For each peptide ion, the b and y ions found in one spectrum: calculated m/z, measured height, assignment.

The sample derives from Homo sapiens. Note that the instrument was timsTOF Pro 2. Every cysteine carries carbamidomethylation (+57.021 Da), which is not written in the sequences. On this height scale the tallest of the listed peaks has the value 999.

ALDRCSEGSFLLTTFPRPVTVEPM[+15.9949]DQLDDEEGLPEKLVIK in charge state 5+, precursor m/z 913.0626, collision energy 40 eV
260.20 342 y2
416.68 239 b7++
488.71 507 b9++
562.25 278 b10++
616.29 321 b5
618.79 999 b11++
675.33 442 b12++
703.32 189 b6
725.85 392 b13++
742.90 175 y13++
799.44 674 y14++
826.54 118 y7
849.91 118 b15++
889.38 318 b8
920.98 278 y16++
976.42 260 b9
1043.02 175 y18++
1107.55 328 y19++
1123.48 232 b10
1125.07 296 b20++
1125.69 232 y10
1174.61 432 b21++
1236.57 214 b11
1239.13 464 b22++
1305.66 71 y23++
1369.76 182 y12
1484.78 210 y13

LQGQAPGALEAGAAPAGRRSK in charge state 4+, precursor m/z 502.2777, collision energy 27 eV
390.25 418 y3
421.75 697 y8++
457.27 500 y9++
485.78 999 y10++
498.27 215 b5
521.30 871 y11++
585.82 685 y12++
595.32 331 b6
642.36 819 y13++
652.34 552 b7
677.88 523 y14++
706.39 412 y15++
723.38 459 b8
754.92 859 y16++
771.46 755 y7
790.44 296 y17++
836.46 604 b9
965.51 418 b10

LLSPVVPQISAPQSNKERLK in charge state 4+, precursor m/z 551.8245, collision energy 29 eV
227.18 452 b2
416.30 265 y3
510.33 626 b5
545.34 232 y4
550.31 452 y9++
585.83 352 y10++
609.40 572 b6
629.35 904 y11++
673.44 369 y5
685.89 887 y12++
706.45 642 b7
749.92 394 y13++
787.48 249 y6
798.45 999 y14++
834.51 174 b8
847.98 344 y15++
874.51 211 y7
897.52 373 y16++
1002.57 299 y8
1099.62 220 y9
1170.66 344 y10
1257.69 207 y11
1370.78 178 y12

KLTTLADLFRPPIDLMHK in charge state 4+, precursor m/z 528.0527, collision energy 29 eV
284.17 999 y2
415.21 280 y3
444.28 353 b4
475.76 268 y8++
528.30 259 y4
553.81 268 y9++
557.37 233 b5
580.35 287 b10++
627.34 334 y10++
628.40 366 b6
628.87 347 b11++
643.32 325 y5
683.89 306 y11++
741.40 542 y12++
743.43 296 b7
756.41 161 y6
776.92 536 y13++
791.45 139 b14++
833.46 284 y14++
853.46 261 y7
883.98 435 y15++
950.51 63 y8

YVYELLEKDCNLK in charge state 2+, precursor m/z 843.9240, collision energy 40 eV
263.14 999 b2
374.24 564 y3
426.20 720 b3
534.27 999 y4
555.24 663 b4
649.30 442 y5
668.33 706 b5
777.39 692 y6
781.41 621 b6
906.43 564 y7
910.46 485 b7
1019.52 628 y8
1038.55 342 b8
1132.60 371 y9
1153.58 571 b9
1424.71 314 y11
1427.65 114 b11

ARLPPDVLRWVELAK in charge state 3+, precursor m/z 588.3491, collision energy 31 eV
218.15 282 y2
331.23 299 y3
341.23 151 b3
451.27 407 y7++
460.28 354 y4
509.81 293 b9++
557.34 430 y9++
559.34 204 y5
602.85 338 b10++
650.36 940 b6
652.39 229 b11++
663.38 304 y11++
711.91 329 y12++
716.91 466 b12++
745.42 232 y6
749.43 254 b7
768.45 246 y13++
773.45 714 b13++
808.97 999 b14++